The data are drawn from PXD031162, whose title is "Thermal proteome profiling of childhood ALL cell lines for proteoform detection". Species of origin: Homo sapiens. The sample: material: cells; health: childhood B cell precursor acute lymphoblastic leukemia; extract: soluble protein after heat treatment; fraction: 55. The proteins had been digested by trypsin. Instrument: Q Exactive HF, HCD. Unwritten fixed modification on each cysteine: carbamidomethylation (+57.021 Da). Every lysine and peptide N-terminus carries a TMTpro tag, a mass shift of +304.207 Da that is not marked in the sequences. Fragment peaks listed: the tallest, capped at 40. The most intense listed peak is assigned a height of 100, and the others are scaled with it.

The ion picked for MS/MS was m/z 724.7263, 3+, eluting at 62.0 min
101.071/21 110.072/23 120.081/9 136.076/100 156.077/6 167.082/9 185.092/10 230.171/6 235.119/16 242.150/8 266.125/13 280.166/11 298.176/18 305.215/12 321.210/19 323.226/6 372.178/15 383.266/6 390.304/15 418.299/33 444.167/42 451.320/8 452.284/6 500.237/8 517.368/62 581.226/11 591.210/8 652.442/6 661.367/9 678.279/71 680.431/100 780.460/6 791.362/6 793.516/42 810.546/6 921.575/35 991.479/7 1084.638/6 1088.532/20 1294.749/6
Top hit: IVYLQYPSLIPHHQC
Est. probability: 99%
Mods: only the fixed ones
Explained intensity: 88%
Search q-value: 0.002
Protein match: Acylamino-acid-releasing enzyme (APEH, P13798)
Residues: 314-328
Taxon: Homo sapiens
Measured neutral mass: 2171.157 Da
Cleavage: one end was not made by the enzyme
Residues the ladder does not order: S8-L9, H13-C15
Fragment annotation:
101.071/21(Q immonium) 110.072/23(H immonium) 120.081/9(none) 136.076/100(Y immonium) 156.077/6(none) 167.082/9(int PS-H2O) 185.092/10(int PS) 230.171/6(none) 235.119/16(int PH) 242.150/8(int LQ) 266.125/13(int HQ) 280.166/11(int PSL-H2O) 298.176/18(int PSL) 305.215/12(whole tag) 321.210/19(none) 323.226/6(none) 372.178/15(int PHH) 383.266/6(none) 390.304/15(a1) 418.299/33(b1) 444.167/42(y3) 451.320/8(none) 452.284/6(none) 500.237/8(int PHHQ) 517.368/62(b2) 581.226/11(y4) 591.210/8(none) 652.442/6(a3) 661.367/9(none) 678.279/71(y5) 680.431/100(b3) 780.460/6(none) 791.362/6(y6) 793.516/42(b4) 810.546/6(none) 921.575/35(b5) 991.479/7(y8) 1084.638/6(b6) 1088.532/20(y9) 1294.749/6(none)